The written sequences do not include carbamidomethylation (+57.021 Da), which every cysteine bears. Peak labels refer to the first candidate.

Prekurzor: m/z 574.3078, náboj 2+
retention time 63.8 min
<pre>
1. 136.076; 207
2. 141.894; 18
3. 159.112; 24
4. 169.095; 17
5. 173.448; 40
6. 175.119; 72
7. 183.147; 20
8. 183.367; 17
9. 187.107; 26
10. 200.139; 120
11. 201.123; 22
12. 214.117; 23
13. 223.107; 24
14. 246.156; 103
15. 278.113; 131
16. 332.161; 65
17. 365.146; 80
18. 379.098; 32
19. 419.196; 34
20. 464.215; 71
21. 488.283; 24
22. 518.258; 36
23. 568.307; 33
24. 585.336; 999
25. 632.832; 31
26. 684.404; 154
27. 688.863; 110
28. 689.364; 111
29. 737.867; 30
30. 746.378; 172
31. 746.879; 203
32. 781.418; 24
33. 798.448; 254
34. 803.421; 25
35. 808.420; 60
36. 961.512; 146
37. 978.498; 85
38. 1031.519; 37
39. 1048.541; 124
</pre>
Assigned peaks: 175.119 [y1] | 246.156 [y2] | 488.283 [y4] | 585.336 [y5] | 684.404 [y6] | 798.448 [y7] | 961.512 [y8] | 1048.541 [y9] | 187.107 [b2] | 464.215 [b4] | 568.307 [y5-NH3] | 781.418 [y7-NH3] | 1031.519 [y9-NH3] | 169.095 [b2-H2O] | 332.161 [b3-H2O] | 159.112 [a2] | 214.117 [int NV] | 278.113 [int YN] | 365.146 [int SYN] | 136.076 [Y immonium]
Best candidate: VSYNVPLEAR, 99%
Mods: none; Chemical formula: C51H82N14O16; Precursor mass error: -2.0 ppm; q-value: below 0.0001; Protein: Reelin (RELN, P78509); Protein's organism: Homo sapiens; Observed mass: 1146.601 Da; Residues whose order the peaks leave open: L7-E8

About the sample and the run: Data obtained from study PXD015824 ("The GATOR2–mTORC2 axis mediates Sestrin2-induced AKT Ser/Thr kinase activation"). The analysed material came from Homo sapiens. For digestion, trypsin was used. The peptide ions were fragmented by HCD; the mass spectrometer was Orbitrap Fusion.